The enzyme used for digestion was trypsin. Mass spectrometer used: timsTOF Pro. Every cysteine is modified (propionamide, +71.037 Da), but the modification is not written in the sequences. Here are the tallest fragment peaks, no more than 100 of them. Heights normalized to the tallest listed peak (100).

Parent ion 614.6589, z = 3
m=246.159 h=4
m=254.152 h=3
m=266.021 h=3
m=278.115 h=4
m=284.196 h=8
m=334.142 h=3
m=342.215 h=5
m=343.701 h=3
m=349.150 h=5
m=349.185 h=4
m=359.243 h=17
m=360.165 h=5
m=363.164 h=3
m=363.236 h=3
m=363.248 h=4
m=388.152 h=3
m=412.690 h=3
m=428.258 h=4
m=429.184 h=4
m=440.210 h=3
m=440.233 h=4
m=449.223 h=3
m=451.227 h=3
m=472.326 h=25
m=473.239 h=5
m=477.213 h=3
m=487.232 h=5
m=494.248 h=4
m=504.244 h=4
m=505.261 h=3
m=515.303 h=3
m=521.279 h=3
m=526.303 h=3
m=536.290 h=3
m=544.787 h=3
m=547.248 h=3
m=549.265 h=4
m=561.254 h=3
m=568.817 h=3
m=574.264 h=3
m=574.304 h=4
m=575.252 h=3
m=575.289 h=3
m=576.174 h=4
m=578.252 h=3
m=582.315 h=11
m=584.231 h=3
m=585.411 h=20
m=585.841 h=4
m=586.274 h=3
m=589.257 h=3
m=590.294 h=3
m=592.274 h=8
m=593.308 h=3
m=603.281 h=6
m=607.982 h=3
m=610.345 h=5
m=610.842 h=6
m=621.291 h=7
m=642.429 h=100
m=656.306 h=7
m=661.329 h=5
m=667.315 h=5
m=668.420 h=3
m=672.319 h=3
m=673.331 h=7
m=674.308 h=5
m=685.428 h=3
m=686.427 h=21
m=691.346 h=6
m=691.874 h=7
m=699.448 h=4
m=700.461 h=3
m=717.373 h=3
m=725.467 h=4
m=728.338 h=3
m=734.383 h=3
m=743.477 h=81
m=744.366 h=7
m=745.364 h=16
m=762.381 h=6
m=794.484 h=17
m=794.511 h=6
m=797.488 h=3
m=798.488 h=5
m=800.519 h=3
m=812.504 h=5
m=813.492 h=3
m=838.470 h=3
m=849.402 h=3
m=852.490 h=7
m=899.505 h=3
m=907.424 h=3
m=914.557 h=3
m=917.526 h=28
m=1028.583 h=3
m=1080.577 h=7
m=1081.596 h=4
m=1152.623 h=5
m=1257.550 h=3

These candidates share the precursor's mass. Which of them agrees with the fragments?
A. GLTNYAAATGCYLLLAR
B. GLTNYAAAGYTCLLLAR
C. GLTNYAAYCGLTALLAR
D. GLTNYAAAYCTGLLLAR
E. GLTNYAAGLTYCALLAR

Select D (GLTNYAAAYCTGLLLAR). Matched b and y ions stand at 9 for A, 9 for B, 5 for C, 12 for D and 5 for E.

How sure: very strong, 99%
Peak assignments: y_2 246.16, y_3 359.24, y_4 472.33, y_5 585.41, y_6 642.43, y_7 743.48, y_8 917.53, y_9 1080.58, b_5 549.27, b_7 691.35, b_8 762.38, b_12 1257.55, y_3-NH3 342.22, y_7-H2O 725.47, y_7-H2O 2+ 363.24, y_8-H2O 899.51, b_3-H2O 254.15, b_6-NH3 603.28, b_7-H2O 673.33, b_7-NH3 674.31, b_8-H2O 744.37, b_8-NH3 745.36, b_9-H2O 907.42, a_8 734.38, internal NY 278.12, internal GLL 284.20, internal NYA 349.15